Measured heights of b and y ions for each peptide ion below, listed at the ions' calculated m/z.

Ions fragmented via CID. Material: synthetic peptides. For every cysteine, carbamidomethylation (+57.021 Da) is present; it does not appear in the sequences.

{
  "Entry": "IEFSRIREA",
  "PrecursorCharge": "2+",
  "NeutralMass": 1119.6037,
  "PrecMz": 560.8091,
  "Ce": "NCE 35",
  "peaks": [[219.098, 0.01, "y2"], [243.134, 0.15, "b2"], [317.171, 0.01, "b5^2"], [322.696, 0.01, "y5^2"], [366.212, 0.03, "y6^2"], [375.199, 0.06, "y3"], [390.202, 0.01, "b3"], [439.746, 1.00, "y7^2"], [451.764, 0.26, "b7^2"], [488.283, 0.13, "y4"], [504.267, 0.07, "y8^2"], [516.285, 0.29, "b8^2"], [633.336, 0.06, "b5"], [644.384, 0.01, "y5"], [731.416, 0.01, "y6"], [746.420, 0.02, "b6"], [878.484, 0.02, "y7"], [902.521, 0.02, "b7"], [1031.563, 0.01, "b8"]]
}

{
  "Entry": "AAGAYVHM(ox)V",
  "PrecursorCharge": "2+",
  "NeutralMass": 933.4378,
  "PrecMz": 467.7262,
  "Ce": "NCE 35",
  "peaks": [[136.074, 0.01, "Imm-Y"], [143.081, 0.13, "b2"], [200.103, 0.20, "b3"], [265.122, 0.03, "y2"], [271.140, 0.37, "b4"], [332.660, 0.09, "y5^2"], [368.178, 0.01, "y6^2"], [396.689, 0.35, "y7^2"], [402.181, 0.35, "y3"], [409.187, 0.07, "b8^2"], [432.208, 0.12, "y8^2"], [434.203, 0.45, "b5"], [501.249, 0.70, "y4"], [533.272, 0.21, "b6"], [664.312, 1.00, "y5"], [670.331, 0.02, "b7"], [735.349, 0.11, "y6"], [792.371, 0.85, "y7"], [817.366, 0.02, "b8"], [863.408, 0.02, "y8"]]
}

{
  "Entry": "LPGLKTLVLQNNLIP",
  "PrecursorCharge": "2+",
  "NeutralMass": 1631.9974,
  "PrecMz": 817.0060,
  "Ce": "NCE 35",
  "peaks": [[229.155, 0.01, "y2"], [268.166, 0.01, "b3"], [342.239, 0.02, "y3"], [362.242, 0.01, "b7^2"], [381.250, 0.01, "b4"], [411.776, 0.01, "b8^2"], [456.282, 0.01, "y4"], [468.318, 0.01, "b9^2"], [509.345, 0.02, "b5"], [532.347, 0.01, "b10^2"], [570.325, 0.01, "y5"], [589.369, 0.01, "b11^2"], [610.392, 0.03, "b6"], [646.390, 0.04, "b12^2"], [683.427, 0.01, "y12^2"], [698.383, 0.01, "y6"], [702.932, 0.33, "b13^2"], [711.938, 0.01, "y13^2"], [723.476, 0.04, "b7"], [759.474, 1.00, "b14^2"], [760.464, 0.06, "y14^2"], [822.545, 0.13, "b8"], [910.536, 0.01, "y8"], [935.629, 0.08, "b9"], [1023.620, 0.01, "y9"], [1063.687, 0.04, "b10"], [1124.667, 0.01, "y10"], [1177.730, 0.02, "b11"], [1252.762, 0.01, "y11"], [1291.773, 0.01, "b12"], [1404.857, 0.03, "b13"], [1517.941, 0.01, "b14"], [1519.921, 0.01, "y14"]]
}

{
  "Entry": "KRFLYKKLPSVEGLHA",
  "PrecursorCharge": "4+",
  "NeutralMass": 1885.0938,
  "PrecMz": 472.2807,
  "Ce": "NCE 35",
  "peaks": [[143.105, 0.01, "b2^2"], [182.457, 0.01, "b4^3"], [199.113, 0.02, "y4^2"], [227.114, 0.22, "y2"], [236.811, 0.01, "b5^3"], [263.635, 0.02, "y5^2"], [273.182, 0.03, "b4^2"], [279.510, 0.01, "b6^3"], [285.203, 0.01, "b2"], [313.169, 0.07, "y6^2"], [322.208, 0.01, "b7^3"], [350.870, 0.01, "y10^3"], [354.713, 0.08, "b5^2"], [359.903, 0.02, "b8^3"], [392.253, 0.15, "b9^3"], [393.568, 0.04, "y11^3"], [397.219, 0.67, "y4"], [405.211, 0.21, "y8^2"], [418.761, 0.06, "b6^2"], [421.264, 0.32, "b10^3"], [432.272, 0.02, "b3"], [461.753, 0.01, "y9^2"], [485.617, 0.09, "y13^3"], [497.301, 0.49, "b12^3"], [516.308, 0.18, "b13^3"], [525.801, 0.08, "y10^2"], [526.262, 1.00, "y5"], [534.640, 0.01, "y14^3"], [539.350, 0.32, "b8^2"], [545.356, 0.08, "b4"], [554.003, 0.81, "b14^3"], [586.674, 0.09, "y15^3"], [587.877, 0.13, "b9^2"], [589.848, 0.22, "y11^2"], [599.689, 0.13, "b15^3"], [625.330, 0.24, "y6"], [631.393, 0.25, "b10^2"], [671.380, 0.11, "y12^2"], [680.927, 0.35, "b11^2"], [708.419, 0.07, "b5"], [712.362, 0.10, "y7"], [745.448, 0.02, "b12^2"], [773.959, 0.16, "b13^2"], [809.415, 0.03, "y8"], [830.501, 0.04, "b14^2"], [836.514, 0.03, "b6"], [922.499, 0.01, "y9"], [964.609, 0.01, "b7"], [1077.693, 0.01, "b8"], [1178.689, 0.01, "y11"], [1659.995, 0.01, "b14"]]
}

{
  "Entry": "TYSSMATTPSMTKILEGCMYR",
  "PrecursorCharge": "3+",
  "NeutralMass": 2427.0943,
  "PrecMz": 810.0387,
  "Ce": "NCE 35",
  "peaks": [[235.115, 0.01, "y3^2"], [265.118, 0.04, "b2"], [315.130, 0.01, "y4^2"], [338.182, 0.01, "y2"], [352.150, 0.01, "b3"], [408.162, 0.01, "y6^2"], [439.182, 0.02, "b4"], [464.704, 0.02, "y7^2"], [469.223, 0.02, "y3"], [521.246, 0.02, "y8^2"], [570.223, 0.05, "b5"], [585.294, 0.02, "y9^2"], [629.253, 0.04, "y4"], [635.818, 0.04, "y10^2"], [641.260, 0.05, "b6"], [686.275, 0.12, "y5"], [694.315, 0.03, "b13^2"], [701.338, 0.04, "y11^2"], [742.308, 0.09, "b7"], [750.857, 0.14, "b14^2"], [793.380, 0.34, "y13^2"], [815.317, 0.07, "y6"], [843.904, 0.15, "y14^2"], [871.921, 0.05, "b16^2"], [894.428, 0.45, "y15^2"], [900.431, 0.04, "b17^2"], [928.402, 0.07, "y7"], [929.947, 0.41, "y16^2"], [940.408, 0.04, "b9"], [980.447, 0.03, "b18^2"], [995.467, 0.21, "y17^2"], [1027.440, 0.06, "b10"], [1038.983, 0.26, "y18^2"], [1041.486, 0.05, "y8"], [1045.967, 0.05, "b19^2"], [1082.499, 1.00, "y19^2"], [1158.481, 0.03, "b11"], [1169.581, 0.01, "y9"], [1259.528, 0.01, "b12"], [1270.628, 0.01, "y10"], [1387.623, 0.01, "b13"], [1401.669, 0.01, "y11"], [1488.701, 0.01, "y12"], [1500.707, 0.01, "b14"], [1613.791, 0.01, "b15"], [1742.834, 0.01, "b16"]]
}

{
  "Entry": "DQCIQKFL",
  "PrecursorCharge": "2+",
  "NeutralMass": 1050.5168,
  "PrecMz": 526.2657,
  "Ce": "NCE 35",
  "peaks": [[244.093, 0.18, "b2"], [268.166, 0.01, "y4^2"], [279.170, 0.42, "y2"], [324.708, 0.01, "y5^2"], [404.123, 0.29, "b3"], [404.723, 0.29, "y6^2"], [407.265, 0.41, "y3"], [460.718, 1.00, "b7^2"], [468.752, 0.08, "y7^2"], [517.208, 0.06, "b4"], [535.324, 0.25, "y4"], [645.266, 0.48, "b5"], [648.408, 0.21, "y5"], [773.361, 0.84, "b6"], [808.439, 0.48, "y6"], [920.429, 0.75, "b7"], [936.497, 0.01, "y7"]]
}

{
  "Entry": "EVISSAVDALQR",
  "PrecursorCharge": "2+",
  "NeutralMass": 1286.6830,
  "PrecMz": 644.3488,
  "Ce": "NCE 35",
  "peaks": [[229.118, 0.13, "b2"], [303.178, 0.23, "y2"], [342.202, 0.12, "b3"], [351.201, 0.01, "y6^2"], [416.262, 0.28, "y3"], [429.234, 0.07, "b4"], [430.235, 0.02, "y8^2"], [473.751, 0.09, "y9^2"], [487.299, 0.29, "y4"], [516.266, 0.04, "b5"], [530.293, 0.43, "y10^2"], [579.828, 0.01, "y11^2"], [587.304, 0.19, "b6"], [602.326, 1.00, "y5"], [686.372, 0.21, "b7"], [701.394, 0.99, "y6"], [772.431, 0.52, "y7"], [801.399, 0.10, "b8"], [859.463, 0.42, "y8"], [872.436, 0.09, "b9"], [946.495, 0.67, "y9"], [985.520, 0.11, "b10"], [1059.579, 0.26, "y10"], [1113.579, 0.07, "b11"], [1158.648, 0.01, "y11"]]
}

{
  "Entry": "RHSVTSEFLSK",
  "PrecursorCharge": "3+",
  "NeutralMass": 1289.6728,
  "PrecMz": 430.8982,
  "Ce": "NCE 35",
  "peaks": [[147.587, 0.11, "b2^2"], [174.118, 0.01, "y3^2"], [191.103, 0.12, "b3^2"], [234.145, 0.13, "y2"], [240.638, 0.49, "b4^2"], [247.652, 0.05, "y4^2"], [291.161, 0.25, "b5^2"], [294.167, 0.29, "b2"], [312.174, 0.08, "y5^2"], [334.677, 0.09, "b6^2"], [347.229, 0.10, "y3"], [355.690, 0.21, "y6^2"], [381.199, 0.37, "b3"], [399.199, 0.23, "b7^2"], [406.213, 0.44, "y7^2"], [455.748, 0.09, "y8^2"], [472.733, 0.16, "b8^2"], [480.268, 0.53, "b4"], [494.297, 0.43, "y4"], [499.264, 0.04, "y9^2"], [529.275, 0.09, "b9^2"], [572.791, 0.07, "b10^2"], [581.315, 0.18, "b5"], [623.340, 0.25, "y5"], [668.347, 0.02, "b6"], [710.372, 0.62, "y6"], [797.390, 0.04, "b7"], [811.420, 1.00, "y7"], [910.488, 0.02, "y8"], [944.458, 0.01, "b8"], [997.520, 0.01, "y9"], [1057.542, 0.01, "b9"]]
}

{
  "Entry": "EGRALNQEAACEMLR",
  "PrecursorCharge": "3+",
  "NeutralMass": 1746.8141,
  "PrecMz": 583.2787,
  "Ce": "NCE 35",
  "peaks": [[172.090, 0.01, "b3^2"], [175.119, 0.07, "y1"], [187.071, 0.01, "b2"], [210.125, 0.01, "y3^2"], [264.150, 0.01, "b5^2"], [288.203, 0.16, "y2"], [321.172, 0.01, "b6^2"], [343.172, 0.02, "b3"], [354.662, 0.18, "y5^2"], [385.201, 0.13, "b7^2"], [390.181, 0.23, "y6^2"], [414.210, 0.03, "b4"], [419.243, 0.25, "y3"], [425.699, 0.20, "y7^2"], [449.723, 0.62, "b8^2"], [485.241, 0.45, "b9^2"], [490.220, 0.13, "y8^2"], [520.760, 0.52, "b10^2"], [527.294, 0.13, "b5"], [548.286, 0.35, "y4"], [554.250, 0.15, "y9^2"], [600.775, 0.14, "b11^2"], [611.271, 0.09, "y10^2"], [641.337, 0.12, "b6"], [665.296, 0.22, "b12^2"], [667.813, 0.04, "y11^2"], [703.332, 0.04, "y12^2"], [708.317, 0.87, "y5"], [730.816, 0.21, "b13^2"], [769.395, 0.10, "b7"], [779.354, 1.00, "y6"], [781.382, 0.16, "y13^2"], [787.359, 0.32, "b14^2"], [809.893, 0.07, "y14^2"], [850.391, 0.82, "y7"], [898.438, 0.09, "b8"], [969.475, 0.07, "b9"], [979.434, 0.12, "y8"], [1040.512, 0.06, "b10"], [1107.492, 0.01, "y9"], [1200.543, 0.01, "b11"], [1221.535, 0.01, "y10"]]
}

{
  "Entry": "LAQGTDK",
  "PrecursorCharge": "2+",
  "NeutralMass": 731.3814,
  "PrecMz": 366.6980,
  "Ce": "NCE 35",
  "peaks": [[147.113, 0.06, "y1"], [185.128, 0.43, "b2"], [262.140, 0.04, "y2"], [274.637, 0.15, "y5^2"], [310.156, 0.04, "y6^2"], [313.187, 0.11, "b3"], [370.208, 0.01, "b4"], [420.209, 0.36, "y4"], [471.256, 0.07, "b5"], [548.267, 1.00, "y5"], [586.283, 0.06, "b6"], [619.305, 0.26, "y6"]]
}

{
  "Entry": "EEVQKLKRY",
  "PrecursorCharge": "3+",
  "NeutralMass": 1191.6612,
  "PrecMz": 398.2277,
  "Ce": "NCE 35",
  "peaks": [[182.081, 0.03, "y1"], [233.642, 0.02, "y3^2"], [259.092, 0.03, "b2"], [290.184, 0.11, "y4^2"], [307.661, 0.01, "b5^2"], [338.182, 0.80, "y2"], [354.232, 0.42, "y5^2"], [358.161, 0.01, "b3"], [418.261, 0.52, "y6^2"], [428.250, 0.01, "b7^2"], [466.277, 0.06, "y3"], [467.795, 1.00, "y7^2"], [486.219, 0.01, "b4"], [506.301, 0.65, "b8^2"], [532.317, 0.05, "y8^2"], [579.361, 0.07, "y4"], [614.314, 0.01, "b5"], [707.456, 0.01, "y5"], [727.398, 0.01, "b6"]]
}

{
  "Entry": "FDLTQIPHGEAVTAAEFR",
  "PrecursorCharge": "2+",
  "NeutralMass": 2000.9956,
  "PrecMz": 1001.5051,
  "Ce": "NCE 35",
  "peaks": [[322.187, 0.02, "y2"], [376.187, 0.02, "b3"], [451.230, 0.01, "y3"], [477.234, 0.01, "b4"], [497.254, 0.01, "y9^2"], [505.259, 0.01, "b9^2"], [522.267, 0.02, "y4"], [593.304, 0.02, "y5"], [594.294, 0.02, "y11^2"], [605.293, 0.06, "b5"], [605.299, 0.06, "b11^2"], [642.820, 0.03, "y12^2"], [654.833, 0.01, "b12^2"], [694.352, 0.05, "y6"], [699.362, 0.01, "y13^2"], [705.357, 0.01, "b13^2"], [718.377, 0.09, "b6"], [740.875, 0.01, "b14^2"], [763.392, 0.01, "y14^2"], [776.394, 0.01, "b15^2"], [793.420, 0.03, "y7"], [813.915, 0.04, "y15^2"], [815.430, 0.01, "b7"], [864.457, 0.04, "y8"], [870.457, 0.19, "y16^2"], [914.449, 0.01, "b17^2"], [952.489, 0.03, "b8"], [993.500, 0.03, "y9"], [1009.510, 0.01, "b9"], [1050.521, 0.09, "y10"], [1138.553, 0.02, "b10"], [1187.580, 0.04, "y11"], [1209.590, 0.01, "b11"], [1284.633, 1.00, "y12"], [1308.658, 0.03, "b12"], [1397.717, 0.06, "y13"], [1409.706, 0.01, "b13"], [1480.743, 0.01, "b14"], [1525.776, 0.01, "y14"], [1551.780, 0.01, "b15"], [1626.823, 0.01, "y15"], [1680.823, 0.01, "b16"], [1827.891, 0.01, "b17"]]
}